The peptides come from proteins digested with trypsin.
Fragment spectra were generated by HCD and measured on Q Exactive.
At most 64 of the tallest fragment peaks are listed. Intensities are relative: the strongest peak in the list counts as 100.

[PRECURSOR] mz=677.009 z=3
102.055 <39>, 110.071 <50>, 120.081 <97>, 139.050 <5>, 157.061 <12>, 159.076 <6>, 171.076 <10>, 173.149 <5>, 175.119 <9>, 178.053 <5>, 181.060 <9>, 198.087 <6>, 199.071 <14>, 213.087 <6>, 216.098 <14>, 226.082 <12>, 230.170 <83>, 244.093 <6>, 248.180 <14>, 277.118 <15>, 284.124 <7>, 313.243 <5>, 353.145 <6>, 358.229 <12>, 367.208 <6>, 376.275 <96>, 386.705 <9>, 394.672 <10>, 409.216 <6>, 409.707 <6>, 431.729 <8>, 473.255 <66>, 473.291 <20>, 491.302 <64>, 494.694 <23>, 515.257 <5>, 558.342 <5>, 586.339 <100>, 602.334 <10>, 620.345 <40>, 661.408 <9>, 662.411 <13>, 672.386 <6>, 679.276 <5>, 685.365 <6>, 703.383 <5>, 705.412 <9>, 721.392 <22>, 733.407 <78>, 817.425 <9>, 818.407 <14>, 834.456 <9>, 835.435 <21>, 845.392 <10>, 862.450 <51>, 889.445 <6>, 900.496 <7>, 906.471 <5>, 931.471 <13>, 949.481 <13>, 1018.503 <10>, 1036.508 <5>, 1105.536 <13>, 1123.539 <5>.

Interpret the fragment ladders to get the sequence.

For the precursor at m/z 677.009 in charge state 3+, the neutral mass is 2028.005 Da.

The y-ion series, read from the C-terminus, with a start of 19.018 (water plus a proton):
y1 376.275: +357.257 = K(+229.16)
y2 491.302: +115.027 = D
y3 620.345: +129.043 = E
y4 721.392: +101.047 = T
y5 835.435: +114.043 = N
y6 906.471: +71.036 = A
From the end of the y ladder to the whole peptide (MH+): 1122.54 = unidentified residues

With a proton (1.007) as the starting point, the b ladder from the N-terminus reads:
b1 358.229: +357.222 = Q with the terminal +229.16
b2 473.255: +115.026 = D
b3 586.339: +113.084 = L/I
b4 733.407: +147.068 = F
b5 862.450: +129.043 = E
b6 949.481: +87.031 = S
b7 1036.508: +87.027 = S
b8 1123.539: +87.031 = S

Assigned peptide [+229.1629]-QDLFESSSANTEDK[+229.1629], theoretical mass 2028.005 Da. The ladders do not distinguish L from I.

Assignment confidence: 0.99
Fragment ions:
102.055 Imm-E
120.081 Imm-F
159.076 SA internal
198.087 NT-H2O internal
216.098 NT internal
230.170 whole tag
277.118 FE internal
358.229 b(1)+
376.275 y(1)+
409.216 y(5)-H2O++
409.707 y(5)-NH3++
473.255 b(2)+
473.291 y(2)-H2O+
491.302 y(2)+
558.342 a(3)+
586.339 b(3)+
602.334 y(3)-H2O+
620.345 y(3)+
703.383 y(4)-H2O+
705.412 a(4)+
721.392 y(4)+
733.407 b(4)+
817.425 y(5)-H2O+
818.407 y(5)-NH3+
834.456 a(5)+
835.435 y(5)+
862.450 b(5)+
889.445 y(6)-NH3+
906.471 y(6)+
931.471 b(6)-H2O+
949.481 b(6)+
1018.503 b(7)-H2O+
1036.508 b(7)+
1105.536 b(8)-H2O+
1123.539 b(8)+